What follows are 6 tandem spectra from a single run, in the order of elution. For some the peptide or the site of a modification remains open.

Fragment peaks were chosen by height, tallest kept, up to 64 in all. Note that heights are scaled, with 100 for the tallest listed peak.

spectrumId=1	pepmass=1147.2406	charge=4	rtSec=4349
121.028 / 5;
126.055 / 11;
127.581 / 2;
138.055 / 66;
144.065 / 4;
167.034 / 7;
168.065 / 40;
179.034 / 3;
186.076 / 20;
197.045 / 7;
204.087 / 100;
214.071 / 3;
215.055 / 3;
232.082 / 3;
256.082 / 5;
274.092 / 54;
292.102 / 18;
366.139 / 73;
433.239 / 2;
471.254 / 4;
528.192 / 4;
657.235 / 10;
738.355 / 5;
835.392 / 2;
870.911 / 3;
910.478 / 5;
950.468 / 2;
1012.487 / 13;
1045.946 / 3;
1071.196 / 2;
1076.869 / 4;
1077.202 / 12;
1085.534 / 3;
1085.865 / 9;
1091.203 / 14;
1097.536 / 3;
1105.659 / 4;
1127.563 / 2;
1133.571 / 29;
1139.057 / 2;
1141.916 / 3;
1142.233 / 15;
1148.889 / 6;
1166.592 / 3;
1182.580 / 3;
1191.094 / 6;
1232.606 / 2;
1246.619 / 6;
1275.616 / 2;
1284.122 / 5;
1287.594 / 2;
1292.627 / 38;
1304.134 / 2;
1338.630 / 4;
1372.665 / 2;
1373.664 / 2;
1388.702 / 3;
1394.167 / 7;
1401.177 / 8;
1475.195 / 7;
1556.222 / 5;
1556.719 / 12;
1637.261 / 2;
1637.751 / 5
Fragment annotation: none
Rank 1: not identified

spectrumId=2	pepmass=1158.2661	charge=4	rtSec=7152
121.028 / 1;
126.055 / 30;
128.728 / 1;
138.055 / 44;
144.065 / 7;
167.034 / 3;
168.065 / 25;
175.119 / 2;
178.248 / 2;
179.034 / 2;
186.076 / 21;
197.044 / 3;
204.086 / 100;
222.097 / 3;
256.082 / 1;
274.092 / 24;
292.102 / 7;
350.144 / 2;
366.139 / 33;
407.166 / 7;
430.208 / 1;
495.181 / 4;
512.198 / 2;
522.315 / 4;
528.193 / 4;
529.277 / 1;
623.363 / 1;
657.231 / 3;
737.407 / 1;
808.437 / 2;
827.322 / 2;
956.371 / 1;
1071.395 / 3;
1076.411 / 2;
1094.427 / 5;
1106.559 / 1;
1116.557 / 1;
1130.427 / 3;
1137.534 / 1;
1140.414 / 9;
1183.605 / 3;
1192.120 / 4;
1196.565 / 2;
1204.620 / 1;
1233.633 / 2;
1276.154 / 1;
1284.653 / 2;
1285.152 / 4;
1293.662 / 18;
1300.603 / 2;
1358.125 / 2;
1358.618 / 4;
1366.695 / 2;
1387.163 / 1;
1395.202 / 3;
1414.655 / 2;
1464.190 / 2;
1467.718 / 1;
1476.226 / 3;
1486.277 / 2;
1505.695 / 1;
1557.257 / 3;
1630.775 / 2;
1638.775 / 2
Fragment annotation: 175.119 (y1); 522.315 (y4); 623.363 (y5); 737.407 (y6); 808.437 (y7); 1204.620 (b12); 138.055 (ox HexNAc fragment); 144.065 (ox HexNAc fragment); 168.065 (ox HexNAc-2H2O); 186.076 (ox HexNAc-H2O); 204.086 (ox HexNAc); 274.092 (ox NeuAc-H2O); 292.102 (ox NeuAc); 366.139 (ox HexHexNAc); 512.198 (ox HexHexNAcFuc); 528.193 (ox Hex2HexNAc); 657.231 (ox HexHexNAcNeuAc); 1192.120 (Y0²⁺); 1293.662 (Y1²⁺); 1366.695 (Y1+Fuc²⁺); 1395.202 (Y2²⁺); 1476.226 (Y3²⁺); 1557.257 (Y4²⁺)
Rank 1: LGLSFNSISAVDNGSLANTPHLR carrying about 2247 Da of N-glycan of unsettled composition (prob. 0.90)

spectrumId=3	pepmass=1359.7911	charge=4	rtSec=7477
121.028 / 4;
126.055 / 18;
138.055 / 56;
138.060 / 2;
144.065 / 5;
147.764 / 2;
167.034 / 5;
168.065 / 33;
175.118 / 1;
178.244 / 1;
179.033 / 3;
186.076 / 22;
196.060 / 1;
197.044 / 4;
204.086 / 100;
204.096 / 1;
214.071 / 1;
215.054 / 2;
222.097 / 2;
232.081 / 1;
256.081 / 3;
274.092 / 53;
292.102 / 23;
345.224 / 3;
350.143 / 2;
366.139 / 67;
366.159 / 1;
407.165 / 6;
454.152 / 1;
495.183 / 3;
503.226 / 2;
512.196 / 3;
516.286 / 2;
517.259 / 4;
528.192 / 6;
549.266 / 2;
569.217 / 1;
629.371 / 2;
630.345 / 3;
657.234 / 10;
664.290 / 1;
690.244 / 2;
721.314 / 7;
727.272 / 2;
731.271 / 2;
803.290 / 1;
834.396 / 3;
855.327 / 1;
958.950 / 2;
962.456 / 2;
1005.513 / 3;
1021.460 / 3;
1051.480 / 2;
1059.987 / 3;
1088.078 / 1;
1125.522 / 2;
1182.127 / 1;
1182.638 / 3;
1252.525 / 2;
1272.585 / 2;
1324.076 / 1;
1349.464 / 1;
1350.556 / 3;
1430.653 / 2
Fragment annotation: none
Rank 1: unknown

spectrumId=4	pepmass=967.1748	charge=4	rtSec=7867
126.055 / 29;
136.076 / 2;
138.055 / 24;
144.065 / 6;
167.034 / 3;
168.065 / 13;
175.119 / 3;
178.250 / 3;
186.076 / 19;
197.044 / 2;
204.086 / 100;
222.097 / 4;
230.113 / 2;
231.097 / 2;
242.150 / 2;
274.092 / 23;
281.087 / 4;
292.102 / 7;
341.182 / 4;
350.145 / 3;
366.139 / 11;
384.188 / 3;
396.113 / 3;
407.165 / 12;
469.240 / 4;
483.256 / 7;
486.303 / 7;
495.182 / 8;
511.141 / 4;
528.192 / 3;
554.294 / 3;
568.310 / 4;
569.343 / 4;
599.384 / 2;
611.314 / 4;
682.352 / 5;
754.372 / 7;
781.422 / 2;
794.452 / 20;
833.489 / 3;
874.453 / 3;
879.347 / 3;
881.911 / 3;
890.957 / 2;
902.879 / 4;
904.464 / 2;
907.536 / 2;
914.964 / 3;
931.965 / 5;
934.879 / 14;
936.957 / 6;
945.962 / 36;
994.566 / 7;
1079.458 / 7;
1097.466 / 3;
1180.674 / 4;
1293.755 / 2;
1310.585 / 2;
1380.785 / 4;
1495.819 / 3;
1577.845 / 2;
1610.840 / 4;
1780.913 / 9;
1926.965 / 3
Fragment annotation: 175.119 (y1); 486.303 (y4); 599.384 (y5); 833.489 (y7); 138.055 (ox HexNAc fragment); 144.065 (ox HexNAc fragment); 168.065 (ox HexNAc-2H2O); 186.076 (ox HexNAc-H2O); 204.086 (ox HexNAc); 274.092 (ox NeuAc-H2O); 292.102 (ox NeuAc); 366.139 (ox HexHexNAc); 528.192 (ox Hex2HexNAc); 890.957 (Y1²⁺); 1577.845 (Y0); 1780.913 (Y1); 1926.965 (Y1+Fuc)
Rank 1: MIENGSLSFLPTLR carrying about 2288 Da of N-glycan of unsettled composition (prob. 0.90)

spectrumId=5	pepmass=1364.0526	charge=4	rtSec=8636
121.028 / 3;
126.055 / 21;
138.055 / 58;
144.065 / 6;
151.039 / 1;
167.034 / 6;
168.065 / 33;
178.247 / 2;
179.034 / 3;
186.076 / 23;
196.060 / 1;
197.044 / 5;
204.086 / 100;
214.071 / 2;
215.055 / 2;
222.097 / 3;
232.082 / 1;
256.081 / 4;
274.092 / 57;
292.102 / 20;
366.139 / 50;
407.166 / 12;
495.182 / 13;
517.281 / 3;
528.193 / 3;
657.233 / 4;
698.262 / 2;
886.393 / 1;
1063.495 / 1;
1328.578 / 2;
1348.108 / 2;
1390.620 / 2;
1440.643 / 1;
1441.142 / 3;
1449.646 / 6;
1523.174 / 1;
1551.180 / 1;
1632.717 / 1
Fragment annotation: none
Rank 1: no reliable match

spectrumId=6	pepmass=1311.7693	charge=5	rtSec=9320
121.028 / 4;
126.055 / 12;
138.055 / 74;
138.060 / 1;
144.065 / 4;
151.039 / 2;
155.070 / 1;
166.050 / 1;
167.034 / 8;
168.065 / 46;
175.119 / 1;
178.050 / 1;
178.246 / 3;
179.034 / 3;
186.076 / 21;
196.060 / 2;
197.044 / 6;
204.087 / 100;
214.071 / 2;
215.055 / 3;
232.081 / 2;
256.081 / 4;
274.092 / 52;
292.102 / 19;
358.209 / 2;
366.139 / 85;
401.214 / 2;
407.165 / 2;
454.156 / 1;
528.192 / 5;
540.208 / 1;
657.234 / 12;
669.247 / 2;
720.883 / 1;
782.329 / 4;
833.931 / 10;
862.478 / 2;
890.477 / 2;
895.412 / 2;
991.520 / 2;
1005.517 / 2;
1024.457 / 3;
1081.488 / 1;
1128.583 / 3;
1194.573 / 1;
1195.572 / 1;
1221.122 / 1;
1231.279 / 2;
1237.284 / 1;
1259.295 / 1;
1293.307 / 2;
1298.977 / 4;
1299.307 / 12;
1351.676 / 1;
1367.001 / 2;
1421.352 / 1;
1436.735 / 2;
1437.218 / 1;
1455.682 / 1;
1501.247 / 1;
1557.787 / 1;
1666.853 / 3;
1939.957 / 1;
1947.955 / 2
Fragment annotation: 175.119 (y1); 862.478 (y7); 991.520 (y8); 1128.583 (y9); 720.883 (y12²⁺); 1666.853 (y14); 833.931 (y14²⁺); 890.477 (y15²⁺); 1005.517 (y17²⁺); 540.208 (b5); 669.247 (b6); 782.329 (b7); 895.412 (b8); 1024.457 (b9); 1081.488 (b10); 1194.573 (b11); 1455.682 (b13); 407.165 (b4-H2O); 138.055 (ox HexNAc fragment); 144.065 (ox HexNAc fragment); 168.065 (ox HexNAc-2H2O); 186.076 (ox HexNAc-H2O); 204.087 (ox HexNAc); 274.092 (ox NeuAc-H2O); 292.102 (ox NeuAc); 366.139 (ox HexHexNAc); 528.192 (ox Hex2HexNAc); 657.234 (ox HexHexNAcNeuAc); 1231.279 (Y0³⁺); 1298.977 (Y1³⁺); 1947.955 (Y1²⁺); 1195.572 (b11+i); 1299.307 (Y1³⁺+i)
Rank 1: ADTHDEILEGLNFN(HexNAc5Hex6NeuAc3)LTEIPEAQIHEGFQELLR with an M+2 precursor (prob. 0.90)
Mods: an N-glycan of composition HexNAc5Hex6NeuAc3 on N14
Theoretical neutral mass: 6551.8166 Da

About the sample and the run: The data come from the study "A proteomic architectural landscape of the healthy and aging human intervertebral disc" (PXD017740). This sample is of Homo sapiens origin. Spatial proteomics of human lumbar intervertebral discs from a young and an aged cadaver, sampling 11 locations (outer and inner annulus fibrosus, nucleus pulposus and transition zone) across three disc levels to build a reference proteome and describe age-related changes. The protease used was trypsin. Fragmentation by HCD; spectra measured on Orbitrap Fusion Lumos.